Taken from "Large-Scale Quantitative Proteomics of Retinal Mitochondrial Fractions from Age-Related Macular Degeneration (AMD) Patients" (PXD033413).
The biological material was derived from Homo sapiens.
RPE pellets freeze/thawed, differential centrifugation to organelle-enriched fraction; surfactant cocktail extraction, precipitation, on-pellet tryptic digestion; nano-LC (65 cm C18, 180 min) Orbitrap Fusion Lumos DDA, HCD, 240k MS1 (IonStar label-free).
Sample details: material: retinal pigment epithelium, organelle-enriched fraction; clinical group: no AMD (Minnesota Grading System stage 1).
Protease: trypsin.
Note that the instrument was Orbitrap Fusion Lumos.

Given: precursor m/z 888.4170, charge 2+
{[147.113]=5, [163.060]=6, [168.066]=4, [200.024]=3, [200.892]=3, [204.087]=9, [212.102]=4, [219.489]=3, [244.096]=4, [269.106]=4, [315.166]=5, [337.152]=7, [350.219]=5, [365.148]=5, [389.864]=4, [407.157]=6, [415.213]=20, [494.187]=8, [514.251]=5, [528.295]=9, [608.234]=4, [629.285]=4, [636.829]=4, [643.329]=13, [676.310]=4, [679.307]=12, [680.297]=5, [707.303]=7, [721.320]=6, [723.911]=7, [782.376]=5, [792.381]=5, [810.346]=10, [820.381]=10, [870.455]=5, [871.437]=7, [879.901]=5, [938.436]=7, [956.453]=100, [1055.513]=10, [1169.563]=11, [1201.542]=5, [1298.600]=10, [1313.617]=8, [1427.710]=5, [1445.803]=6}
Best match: ISGGYENVPTDDIHMK, probability 99%
Calculated mass: 1774.8196 Da
Backbone bonds with an ion: 9 of 15
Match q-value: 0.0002
Source protein: Procollagen-lysine,2-oxoglutarate 5-dioxygenase 2 (PLOD2, O00469)
Position in protein: 599-614
Organism: Homo sapiens
Precursor neutral mass: 1774.819 Da
Peak identities:
| m/z | ion |
|---|---|
| 147.113 | y1+ |
| 269.106 | int. HM |
| 315.166 | b4+ |
| 365.148 | int. SGGY |
| 407.157 | int. YEN |
| 415.213 | y3+ |
| 528.295 | y4+ |
| 643.329 | y5+ |
| 679.307 | int. PTDDIH |
| 721.320 | b7+ |
| 820.381 | b8+ |
| 879.901 | precursor-NH3++ |
| 938.436 | y8-H2O+ |
| 956.453 | y8+ |
| 1055.513 | y9+ |
| 1169.563 | y10+ |
| 1298.600 | y11+ |